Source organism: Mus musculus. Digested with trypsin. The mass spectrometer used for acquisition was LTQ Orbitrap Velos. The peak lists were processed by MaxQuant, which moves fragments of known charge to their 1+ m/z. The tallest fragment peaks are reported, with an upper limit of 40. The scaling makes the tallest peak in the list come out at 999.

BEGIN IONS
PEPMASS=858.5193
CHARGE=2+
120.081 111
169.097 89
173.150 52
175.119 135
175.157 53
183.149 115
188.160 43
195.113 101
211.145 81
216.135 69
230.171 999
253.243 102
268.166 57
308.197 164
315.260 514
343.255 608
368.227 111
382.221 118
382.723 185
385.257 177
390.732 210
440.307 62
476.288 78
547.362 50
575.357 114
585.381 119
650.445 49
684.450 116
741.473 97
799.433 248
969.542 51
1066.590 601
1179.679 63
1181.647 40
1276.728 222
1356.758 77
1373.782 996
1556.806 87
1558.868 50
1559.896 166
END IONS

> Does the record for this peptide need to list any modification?
Yes, the peptide bears a TMT 6/10/11-plex tag on the N-terminus.

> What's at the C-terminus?
Arginine (R).

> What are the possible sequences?
[+229.1629]-LPPIPAVPTSEPLR (0.99)

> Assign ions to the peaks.
169.097 → int(PA)
175.119 → y1+
183.149 → int(PI-CO)
195.113 → int(PP)
211.145 → int(PI)
230.171 → cleaved tag
268.166 → int(PAV)
308.197 → int(PPI)
315.260 → a1+
343.255 → b1+
368.227 → y3-NH3+
385.257 → y3+
440.307 → b2+
476.288 → int(PPIPA)
575.357 → int(PPIPAV)
650.445 → b4+
799.433 → y7+
969.542 → y9+
1066.590 → y10+
1179.679 → y11+
1276.728 → y12+
1356.758 → y13-NH3+
1373.782 → y13+

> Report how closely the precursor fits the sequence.
Theoretical m/z 858.5165; mass error +3.3 ppm.